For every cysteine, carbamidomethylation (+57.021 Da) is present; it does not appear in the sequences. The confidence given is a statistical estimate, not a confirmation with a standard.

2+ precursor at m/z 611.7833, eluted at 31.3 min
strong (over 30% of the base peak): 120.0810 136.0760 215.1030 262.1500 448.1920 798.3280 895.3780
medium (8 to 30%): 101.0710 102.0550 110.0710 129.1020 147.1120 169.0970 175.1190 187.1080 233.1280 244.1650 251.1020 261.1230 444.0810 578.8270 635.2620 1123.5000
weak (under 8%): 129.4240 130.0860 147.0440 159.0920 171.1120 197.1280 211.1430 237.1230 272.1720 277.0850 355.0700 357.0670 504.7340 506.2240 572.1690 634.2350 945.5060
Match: VDLPYEEDSR
Confidence: confident, 99%
Modified residues: none
Molecular formula: C52H79N13O21
Precursor mass error: +0.6 ppm
Explained intensity: 64%
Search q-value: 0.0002
From protein: Ribonuclease PH (rph, P9WGZ7)
Location: 176-185
Species: Mycobacterium tuberculosis
Precursor neutral mass: 1221.552 Da
Marked peaks:
Imm-E: 102.0550
Imm-Y: 136.0760
y1: 175.1190
a2: 187.1080
int(LP): 211.1430
b2: 215.1030
int(PY-CO): 233.1280
int(PY): 261.1230
y2: 262.1500
y7++: 448.1920
y8++: 504.7340
y4: 506.2240
int(PYEED): 634.2350
y5: 635.2620
y6: 798.3280
y7: 895.3780
y9: 1123.5000

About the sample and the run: Species listed for the study: Homo sapiens and Mycobacterium tuberculosis H37Rv. Digestion protease: trypsin. These spectra were measured on Q Exactive HF-X.